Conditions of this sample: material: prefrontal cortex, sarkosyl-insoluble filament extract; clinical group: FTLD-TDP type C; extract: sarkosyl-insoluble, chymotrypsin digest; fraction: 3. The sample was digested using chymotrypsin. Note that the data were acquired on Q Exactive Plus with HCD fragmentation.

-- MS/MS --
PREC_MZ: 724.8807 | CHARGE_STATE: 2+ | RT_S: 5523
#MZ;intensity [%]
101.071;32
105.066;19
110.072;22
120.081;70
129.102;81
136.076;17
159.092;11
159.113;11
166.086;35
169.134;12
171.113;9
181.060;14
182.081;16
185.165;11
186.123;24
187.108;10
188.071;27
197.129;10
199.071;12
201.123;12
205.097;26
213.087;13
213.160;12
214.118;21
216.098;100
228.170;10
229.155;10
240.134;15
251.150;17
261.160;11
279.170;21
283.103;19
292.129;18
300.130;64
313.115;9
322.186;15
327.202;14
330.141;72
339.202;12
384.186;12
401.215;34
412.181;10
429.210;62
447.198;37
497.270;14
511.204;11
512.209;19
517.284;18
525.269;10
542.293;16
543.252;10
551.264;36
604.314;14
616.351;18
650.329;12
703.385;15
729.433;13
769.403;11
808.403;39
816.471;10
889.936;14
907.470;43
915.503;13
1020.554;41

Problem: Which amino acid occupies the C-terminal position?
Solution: W = tryptophan.

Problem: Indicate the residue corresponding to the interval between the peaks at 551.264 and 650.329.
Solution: The observed gap, 99.065, agrees with the residue mass of valine (V), 99.068.

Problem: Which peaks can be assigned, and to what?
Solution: y1 +W (205.097), y2 +S (292.129), y4 +KM (551.264), y5 +V (650.329), y7 +GT (808.403), y8 +V (907.470), y9 +I (1020.554), b2 +SQ (216.098), b3 +N (330.141), b4 +V (429.210), b5 +I (542.293), b2-NH3 (199.071), b3-NH3 (313.115), b4-NH3 (412.181), b5-NH3 (525.269), a4 (401.215), internal NVI (327.202), immonium Q (101.071), immonium W (159.092)

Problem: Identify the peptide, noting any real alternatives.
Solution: SQNVIVGTVKMSW 99%